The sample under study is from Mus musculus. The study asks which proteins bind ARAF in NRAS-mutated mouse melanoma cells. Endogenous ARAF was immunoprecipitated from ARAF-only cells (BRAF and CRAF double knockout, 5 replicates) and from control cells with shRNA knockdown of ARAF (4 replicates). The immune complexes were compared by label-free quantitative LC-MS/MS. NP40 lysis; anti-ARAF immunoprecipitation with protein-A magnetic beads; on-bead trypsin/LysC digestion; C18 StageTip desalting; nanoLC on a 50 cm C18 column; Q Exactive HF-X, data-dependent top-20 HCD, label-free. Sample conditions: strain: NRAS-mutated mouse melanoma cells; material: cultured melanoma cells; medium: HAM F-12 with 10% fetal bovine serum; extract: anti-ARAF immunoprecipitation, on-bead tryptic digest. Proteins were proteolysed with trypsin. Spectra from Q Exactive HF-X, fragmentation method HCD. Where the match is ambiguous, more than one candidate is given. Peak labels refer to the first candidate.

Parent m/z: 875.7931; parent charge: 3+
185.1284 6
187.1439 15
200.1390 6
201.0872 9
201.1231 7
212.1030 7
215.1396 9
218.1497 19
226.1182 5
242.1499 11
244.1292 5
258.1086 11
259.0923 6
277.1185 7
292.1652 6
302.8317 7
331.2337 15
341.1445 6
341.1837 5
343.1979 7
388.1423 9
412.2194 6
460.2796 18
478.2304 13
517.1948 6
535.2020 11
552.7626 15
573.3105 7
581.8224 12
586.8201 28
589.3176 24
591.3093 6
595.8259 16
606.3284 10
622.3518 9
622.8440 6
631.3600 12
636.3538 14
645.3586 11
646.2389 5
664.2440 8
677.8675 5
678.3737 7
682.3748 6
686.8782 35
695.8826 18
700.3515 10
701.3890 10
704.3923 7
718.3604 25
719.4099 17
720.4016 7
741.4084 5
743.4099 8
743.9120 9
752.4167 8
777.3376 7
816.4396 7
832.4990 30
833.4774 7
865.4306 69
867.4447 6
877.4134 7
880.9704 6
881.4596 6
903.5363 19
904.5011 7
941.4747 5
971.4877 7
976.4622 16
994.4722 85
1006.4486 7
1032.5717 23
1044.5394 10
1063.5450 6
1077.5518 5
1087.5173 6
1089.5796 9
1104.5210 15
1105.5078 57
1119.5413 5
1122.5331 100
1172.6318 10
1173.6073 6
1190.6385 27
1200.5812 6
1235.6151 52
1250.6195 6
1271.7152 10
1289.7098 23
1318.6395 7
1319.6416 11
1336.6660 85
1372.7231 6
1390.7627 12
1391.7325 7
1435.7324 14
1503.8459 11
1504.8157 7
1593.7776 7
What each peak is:
- y2, 218.15
- y3, 331.23
- y4, 460.28
- y5, 589.32
- y6, 718.36
- y7, 865.43
- y8, 994.47
- y9, 1122.53
- y10, 1235.62
- y11, 1336.67
- y12, 1435.73
- b2, 292.17
- b4, 478.23
- b5, 606.33
- b6, 719.41
- b7, 832.50
- b8, 903.54
- b9, 1032.57
- b10, 1089.58
- b11, 1190.64
- b11++, 595.83
- b12, 1289.71
- b12++, 645.36
- b13, 1390.76
- b13++, 695.88
- b14, 1503.85
- b14++, 752.42
- b16++, 880.97
- y2-H2O, 200.14
- y2-NH3, 201.12
- y6-H2O, 700.35
- y8-H2O, 976.46
- y9-H2O, 1104.52
- y9-NH3, 1105.51
- y9-H2O++, 552.76
- y11-H2O, 1318.64
- y11-NH3, 1319.64
- b6-H2O, 701.39
- b11-H2O, 1172.63
- b11-NH3, 1173.61
- b11-H2O++, 586.82
- b12-H2O, 1271.72
- b12-H2O++, 636.35
- b13-H2O++, 686.88
- b14-H2O++, 743.41
- b14-NH3++, 743.91
- int IA, 185.13
- int TL-CO, 187.14
- int AE, 201.09
- int TL, 215.14
- int LQ, 242.15
- int DK, 244.13
- int QE, 258.11
- int EE, 259.09
- int EF, 277.12
- int TLQ, 343.20
- int EFEE, 535.20
Candidate: KYADKLIAEGTVTLQEFEEEIAK
Match confidence: confident
Calculated monoisotopic mass: 2624.3585 Da | Error: -0.4 ppm | Matched intensity: 79% | Backbone bonds with an ion: 19 of 22 | Protein: 2-oxoglutarate dehydrogenase-like, mitochondrial (Ogdhl, E9Q7L0) | Protein positions: 545-567 | Observed mass: 2624.357 Da | Stretches of unproven order: K1-Y2, A3-D4, A22-K23